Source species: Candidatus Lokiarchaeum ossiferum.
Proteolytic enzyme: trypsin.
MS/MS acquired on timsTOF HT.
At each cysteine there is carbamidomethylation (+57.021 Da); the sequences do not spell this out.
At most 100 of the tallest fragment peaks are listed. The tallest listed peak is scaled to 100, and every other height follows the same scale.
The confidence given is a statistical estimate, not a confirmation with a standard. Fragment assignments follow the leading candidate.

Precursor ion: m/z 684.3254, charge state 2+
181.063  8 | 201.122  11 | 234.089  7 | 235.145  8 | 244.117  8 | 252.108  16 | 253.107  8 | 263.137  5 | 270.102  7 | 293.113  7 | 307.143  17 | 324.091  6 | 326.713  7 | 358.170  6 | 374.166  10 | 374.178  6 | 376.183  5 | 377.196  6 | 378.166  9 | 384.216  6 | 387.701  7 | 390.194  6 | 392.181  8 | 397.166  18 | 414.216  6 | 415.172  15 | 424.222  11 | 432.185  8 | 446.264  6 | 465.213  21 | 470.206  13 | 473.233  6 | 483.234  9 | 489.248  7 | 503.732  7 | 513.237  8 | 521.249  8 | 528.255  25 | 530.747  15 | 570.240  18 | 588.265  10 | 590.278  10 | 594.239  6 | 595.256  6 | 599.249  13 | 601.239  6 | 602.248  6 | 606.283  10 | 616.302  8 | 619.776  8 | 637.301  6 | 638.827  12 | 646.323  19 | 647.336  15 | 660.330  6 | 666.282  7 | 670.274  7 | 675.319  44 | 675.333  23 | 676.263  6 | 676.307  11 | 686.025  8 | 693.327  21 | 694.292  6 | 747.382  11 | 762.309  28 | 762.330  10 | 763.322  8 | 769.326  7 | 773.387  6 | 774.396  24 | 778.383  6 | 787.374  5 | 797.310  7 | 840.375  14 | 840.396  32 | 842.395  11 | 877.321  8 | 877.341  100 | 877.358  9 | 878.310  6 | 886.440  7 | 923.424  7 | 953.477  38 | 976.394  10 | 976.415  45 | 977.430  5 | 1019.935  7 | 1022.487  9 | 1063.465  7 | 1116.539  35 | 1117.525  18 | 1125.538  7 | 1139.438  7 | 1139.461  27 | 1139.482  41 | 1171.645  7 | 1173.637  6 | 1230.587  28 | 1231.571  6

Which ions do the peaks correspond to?
465.213 = y(4); 693.327 = y(6) +VE; 840.396 = y(7) +F; 953.477 = y(8) +L; 1116.539 = y(9) +Y; 1230.587 = y(10) +N; 252.108 = b(2) +HN; 415.172 = b(3) +Y; 528.255 = b(4) +L; 675.319 = b(5) +F; 774.396 = b(6) +V; 387.701 = b(6)(2+); 1063.465 = b(8) +EC; 201.122 = y(2)-17; 676.307 = y(6)-17; 397.166 = b(3)-18; 424.222 = internal YLF

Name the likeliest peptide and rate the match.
{"HNYLFVECSAK": "99%"}
Likely also present: EVYVDYEYCK, charge 2, m/z 684.30; its peaks: 307.143 = y(2); 392.181 = b(3); 470.206 = y(3); 599.249 = y(4); 762.309 = y(5); 877.341 = y(6); 976.415 = y(7)